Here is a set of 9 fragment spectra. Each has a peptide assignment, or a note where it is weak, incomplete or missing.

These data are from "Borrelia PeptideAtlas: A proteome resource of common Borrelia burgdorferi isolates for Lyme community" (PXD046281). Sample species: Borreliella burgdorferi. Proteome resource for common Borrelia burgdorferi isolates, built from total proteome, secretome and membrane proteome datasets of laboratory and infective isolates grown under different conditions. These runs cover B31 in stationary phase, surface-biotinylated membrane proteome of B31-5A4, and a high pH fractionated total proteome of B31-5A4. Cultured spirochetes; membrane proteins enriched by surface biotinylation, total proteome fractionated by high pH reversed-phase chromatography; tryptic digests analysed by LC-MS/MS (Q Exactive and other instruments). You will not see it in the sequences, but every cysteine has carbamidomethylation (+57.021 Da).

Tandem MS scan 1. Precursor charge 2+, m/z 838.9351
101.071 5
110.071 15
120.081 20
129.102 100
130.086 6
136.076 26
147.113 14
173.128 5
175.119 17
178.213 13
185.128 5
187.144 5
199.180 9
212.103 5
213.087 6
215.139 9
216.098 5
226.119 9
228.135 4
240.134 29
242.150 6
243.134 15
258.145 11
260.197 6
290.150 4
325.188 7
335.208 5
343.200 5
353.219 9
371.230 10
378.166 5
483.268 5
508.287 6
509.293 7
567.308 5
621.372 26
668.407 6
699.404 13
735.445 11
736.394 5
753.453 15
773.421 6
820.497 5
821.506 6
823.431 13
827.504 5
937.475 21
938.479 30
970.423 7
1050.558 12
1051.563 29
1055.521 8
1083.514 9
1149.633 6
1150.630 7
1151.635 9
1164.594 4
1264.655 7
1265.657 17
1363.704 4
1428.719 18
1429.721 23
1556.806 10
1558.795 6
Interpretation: unknown

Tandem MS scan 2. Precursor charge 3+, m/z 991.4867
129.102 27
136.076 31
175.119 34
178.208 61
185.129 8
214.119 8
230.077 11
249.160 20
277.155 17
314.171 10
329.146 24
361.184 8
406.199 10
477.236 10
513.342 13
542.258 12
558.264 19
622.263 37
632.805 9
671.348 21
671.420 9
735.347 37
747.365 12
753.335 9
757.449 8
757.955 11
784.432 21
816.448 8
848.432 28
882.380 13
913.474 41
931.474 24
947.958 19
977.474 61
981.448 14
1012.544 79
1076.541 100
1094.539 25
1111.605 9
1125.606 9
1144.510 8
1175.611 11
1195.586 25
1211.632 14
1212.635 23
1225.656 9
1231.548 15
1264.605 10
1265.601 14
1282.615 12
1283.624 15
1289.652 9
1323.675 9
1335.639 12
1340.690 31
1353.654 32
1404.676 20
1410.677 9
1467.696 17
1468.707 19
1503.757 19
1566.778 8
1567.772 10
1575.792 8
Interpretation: KLASLSSEDYTSAGGVDNVVEIINM[Oxidation]ADR picked at isotope +2
Match confidence: 99%
Ions assigned: {"136.076": "immonium Y", "175.119": "y1", "185.129": "internal LA", "214.119": "internal NV", "230.077": "internal DN", "329.146": "internal VDN", "361.184": "y3", "513.342": "b5", "558.264": "y5-CH4SO", "622.263": "y5", "632.805": "b12-H2O^2", "671.348": "y6-CH4SO", "735.347": "y6", "784.432": "y7-CH4SO", "816.448": "b8", "848.432": "y7", "913.474": "y8-CH4SO", "931.474": "b9", "947.958": "b19^2", "977.474": "y8", "1012.544": "y9-CH4SO", "1076.541": "y9", "1094.539": "b10", "1111.605": "y10-CH4SO", "1175.611": "y10", "1195.586": "b11", "1225.656": "y11-CH4SO", "1264.605": "b12-H2O", "1265.601": "b12-NH3", "1282.615": "b12", "1283.624": "b12 13C", "1289.652": "y11", "1335.639": "b13-H2O", "1340.690": "y12-CH4SO", "1353.654": "b13", "1404.676": "y12", "1410.677": "b14", "1467.696": "b15", "1468.707": "b15 13C", "1503.757": "y13", "1566.778": "b16", "1567.772": "b16 13C"}

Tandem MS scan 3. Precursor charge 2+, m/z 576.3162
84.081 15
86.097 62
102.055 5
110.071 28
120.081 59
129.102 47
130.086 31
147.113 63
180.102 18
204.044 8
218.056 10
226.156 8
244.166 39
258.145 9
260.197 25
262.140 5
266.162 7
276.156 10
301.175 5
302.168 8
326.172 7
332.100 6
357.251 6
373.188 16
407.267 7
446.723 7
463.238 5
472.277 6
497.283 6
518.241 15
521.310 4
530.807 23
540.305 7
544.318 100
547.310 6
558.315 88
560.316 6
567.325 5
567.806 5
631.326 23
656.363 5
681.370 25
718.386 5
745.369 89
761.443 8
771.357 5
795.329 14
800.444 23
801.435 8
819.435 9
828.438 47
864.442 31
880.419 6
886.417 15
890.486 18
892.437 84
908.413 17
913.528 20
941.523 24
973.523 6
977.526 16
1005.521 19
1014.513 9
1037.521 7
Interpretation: M[Oxidation]RDVINFIK
Match confidence: 99%
Ions assigned: {"84.081": "immonium K-NH3", "86.097": "immonium L/I", "120.081": "immonium F", "129.102": "y1-H2O", "130.086": "y1-NH3", "147.113": "y1", "260.197": "y2", "373.188": "b6^2", "407.267": "y3", "446.723": "b7^2", "518.241": "b4", "521.310": "y4", "544.318": "p-CH4SO^2", "567.325": "b5-CH4SO", "567.806": "p-NH3^2", "631.326": "b5", "681.370": "b6-CH4SO", "745.369": "b6", "828.438": "b7-CH4SO", "864.442": "a7", "892.437": "b7", "941.523": "b8-CH4SO", "977.526": "a8", "1005.521": "b8"}

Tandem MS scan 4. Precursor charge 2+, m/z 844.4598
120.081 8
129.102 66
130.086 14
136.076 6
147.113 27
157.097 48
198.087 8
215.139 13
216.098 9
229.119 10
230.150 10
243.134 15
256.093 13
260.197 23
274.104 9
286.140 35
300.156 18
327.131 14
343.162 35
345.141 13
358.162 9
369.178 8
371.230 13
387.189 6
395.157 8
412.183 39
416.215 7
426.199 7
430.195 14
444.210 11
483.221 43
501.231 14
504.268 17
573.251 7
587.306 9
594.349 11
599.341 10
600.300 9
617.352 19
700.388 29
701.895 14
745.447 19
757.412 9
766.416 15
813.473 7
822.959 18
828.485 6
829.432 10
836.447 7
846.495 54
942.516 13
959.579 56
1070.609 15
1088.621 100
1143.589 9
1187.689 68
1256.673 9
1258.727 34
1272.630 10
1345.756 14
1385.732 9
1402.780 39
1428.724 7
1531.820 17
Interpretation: [Acetyl]-LEGSAVEITKLDEIK picked at isotope +1
Match confidence: 90%
Ions assigned: {"129.102": "y1-H2O", "130.086": "y1-NH3", "147.113": "y1", "198.087": "internal GSA-H2O", "215.139": "internal IT", "216.098": "internal GSA", "229.119": "internal VE", "230.150": "internal TK", "243.134": "internal EI", "256.093": "internal EGS-H2O", "260.197": "y2", "274.104": "internal EGS", "300.156": "internal AVE", "345.141": "internal EGSA", "358.162": "internal LDE", "371.230": "y3-H2O", "387.189": "internal SAVE", "504.268": "y4", "594.349": "y10^2", "599.341": "y5-H2O", "617.352": "y5", "701.895": "y13^2", "745.447": "y6", "757.412": "y14-H2O^2", "766.416": "y14^2", "828.485": "y7-H2O", "846.495": "y7", "959.579": "y8", "1088.621": "y9", "1187.689": "y10", "1258.727": "y11", "1345.756": "y12", "1402.780": "y13", "1531.820": "y14"}

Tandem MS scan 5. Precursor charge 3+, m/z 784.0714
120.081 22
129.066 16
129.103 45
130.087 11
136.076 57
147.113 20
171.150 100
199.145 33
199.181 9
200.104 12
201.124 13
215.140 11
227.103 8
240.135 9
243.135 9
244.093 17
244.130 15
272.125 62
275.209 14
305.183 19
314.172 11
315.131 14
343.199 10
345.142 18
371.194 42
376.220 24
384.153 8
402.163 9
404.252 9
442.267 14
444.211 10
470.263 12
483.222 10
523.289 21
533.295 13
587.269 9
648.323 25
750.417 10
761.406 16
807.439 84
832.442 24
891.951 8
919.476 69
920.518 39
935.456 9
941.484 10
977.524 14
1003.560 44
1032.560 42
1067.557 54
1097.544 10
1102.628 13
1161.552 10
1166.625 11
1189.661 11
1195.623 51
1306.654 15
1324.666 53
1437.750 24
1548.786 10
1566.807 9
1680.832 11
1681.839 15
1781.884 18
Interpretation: VVN[Deamidated]GVVTDQLEYLSAIDEEKK
Match confidence: 99%
Ions assigned: {"129.103": "y1-H2O", "130.087": "y1-NH3", "136.076": "immonium Y", "147.113": "y1", "171.150": "a2", "199.145": "b2", "201.124": "internal VT", "215.140": "internal LE-CO", "243.135": "internal LE", "244.093": "internal DQ", "272.125": "internal VN[Deamidated]G", "275.209": "y2", "314.172": "b3", "343.199": "a4", "345.142": "internal TDQ", "371.194": "b4", "404.252": "y3", "442.267": "a5", "444.211": "internal VTDQ", "470.263": "b5", "533.295": "y4", "648.323": "y5", "761.406": "y6", "832.442": "y7", "919.476": "y8", "1032.560": "y9", "1195.623": "y10", "1306.654": "y11-H2O", "1324.666": "y11", "1437.750": "y12", "1548.786": "y13-NH3", "1680.832": "y14", "1681.839": "y14 13C", "1781.884": "y15"}

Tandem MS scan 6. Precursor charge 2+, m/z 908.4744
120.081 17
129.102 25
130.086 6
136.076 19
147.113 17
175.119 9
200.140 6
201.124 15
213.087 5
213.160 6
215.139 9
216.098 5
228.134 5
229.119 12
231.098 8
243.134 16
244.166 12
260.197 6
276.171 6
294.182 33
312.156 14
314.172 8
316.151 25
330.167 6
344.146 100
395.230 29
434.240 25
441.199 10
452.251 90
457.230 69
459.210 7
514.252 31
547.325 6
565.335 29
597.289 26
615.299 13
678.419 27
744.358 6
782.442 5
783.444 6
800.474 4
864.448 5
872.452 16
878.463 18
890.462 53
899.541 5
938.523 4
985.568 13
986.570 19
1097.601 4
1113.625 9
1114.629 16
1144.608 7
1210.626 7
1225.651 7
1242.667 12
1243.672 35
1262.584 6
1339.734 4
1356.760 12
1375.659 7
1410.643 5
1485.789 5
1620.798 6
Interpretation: IN[Deamidated]SNLHGAKSDLIGTFK
Match confidence: 80%
Other candidates: INSN[Deamidated]LHGAKSDLIGTFK, probability 5%
Ions assigned, taking the likeliest candidate: {"120.081": "immonium F", "129.102": "y1-H2O", "130.086": "y1-NH3", "147.113": "y1", "201.124": "a2", "229.119": "b2", "276.171": "y2-H2O", "294.182": "y2", "316.151": "b3", "395.230": "y3", "434.240": "y4-H2O", "452.251": "y4", "547.325": "y5-H2O", "565.335": "y5", "678.419": "y6"}

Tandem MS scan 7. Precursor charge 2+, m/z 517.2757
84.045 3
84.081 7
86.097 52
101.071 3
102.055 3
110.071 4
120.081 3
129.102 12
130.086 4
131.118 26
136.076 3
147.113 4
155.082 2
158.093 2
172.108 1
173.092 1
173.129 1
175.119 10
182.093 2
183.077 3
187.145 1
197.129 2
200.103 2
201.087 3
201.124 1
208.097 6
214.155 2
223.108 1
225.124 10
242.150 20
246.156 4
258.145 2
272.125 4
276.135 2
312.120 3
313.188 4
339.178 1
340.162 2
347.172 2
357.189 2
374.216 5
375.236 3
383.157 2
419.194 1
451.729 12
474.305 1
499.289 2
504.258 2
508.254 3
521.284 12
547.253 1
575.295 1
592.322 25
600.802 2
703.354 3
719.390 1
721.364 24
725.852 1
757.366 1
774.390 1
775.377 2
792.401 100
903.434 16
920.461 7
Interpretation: no reliable match

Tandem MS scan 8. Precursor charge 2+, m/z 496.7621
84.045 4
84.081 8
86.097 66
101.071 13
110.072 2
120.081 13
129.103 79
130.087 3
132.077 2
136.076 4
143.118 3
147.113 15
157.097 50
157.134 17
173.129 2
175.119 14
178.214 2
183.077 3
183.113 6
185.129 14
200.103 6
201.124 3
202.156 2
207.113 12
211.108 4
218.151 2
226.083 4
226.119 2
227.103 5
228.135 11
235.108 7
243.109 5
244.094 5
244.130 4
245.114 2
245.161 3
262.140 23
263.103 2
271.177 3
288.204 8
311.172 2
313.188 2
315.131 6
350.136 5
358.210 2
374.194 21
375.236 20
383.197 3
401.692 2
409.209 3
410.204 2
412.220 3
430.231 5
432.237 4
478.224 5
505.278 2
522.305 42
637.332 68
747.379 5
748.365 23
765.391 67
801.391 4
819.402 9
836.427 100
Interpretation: [Acetyl]-LAQDFSLR picked at isotope +1
Match confidence: 90%
Ions assigned: {"84.045": "immonium Q-NH3", "86.097": "immonium L/I", "101.071": "immonium Q", "120.081": "immonium F", "173.129": "internal SL-CO", "175.119": "y1", "183.113": "internal SL-H2O", "200.103": "internal AQ", "201.124": "internal SL", "207.113": "internal FS-CO", "235.108": "internal FS", "244.094": "internal QD", "263.103": "internal DF", "271.177": "y2-NH3", "288.204": "y2", "315.131": "internal AQD", "350.136": "internal DFS", "358.210": "y3-NH3", "374.194": "y6-H2O^2", "375.236": "y3", "383.197": "y6^2", "410.204": "y7-NH3^2", "505.278": "y4-NH3", "522.305": "y4", "637.332": "y5", "747.379": "y6-H2O", "748.365": "y6-NH3", "765.391": "y6", "819.402": "y7-NH3", "836.427": "y7"}

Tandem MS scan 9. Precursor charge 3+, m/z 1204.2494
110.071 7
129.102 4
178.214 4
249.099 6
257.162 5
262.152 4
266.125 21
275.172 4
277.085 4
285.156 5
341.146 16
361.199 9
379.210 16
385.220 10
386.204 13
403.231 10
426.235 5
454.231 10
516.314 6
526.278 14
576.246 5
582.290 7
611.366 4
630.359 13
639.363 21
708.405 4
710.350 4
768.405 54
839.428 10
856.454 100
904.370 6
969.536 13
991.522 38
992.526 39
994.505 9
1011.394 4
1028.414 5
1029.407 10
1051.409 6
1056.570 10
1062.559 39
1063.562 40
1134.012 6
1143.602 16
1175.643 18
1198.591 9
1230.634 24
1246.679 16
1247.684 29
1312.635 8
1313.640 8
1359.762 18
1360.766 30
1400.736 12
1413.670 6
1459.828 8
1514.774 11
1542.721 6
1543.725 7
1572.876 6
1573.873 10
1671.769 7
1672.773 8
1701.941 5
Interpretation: unknown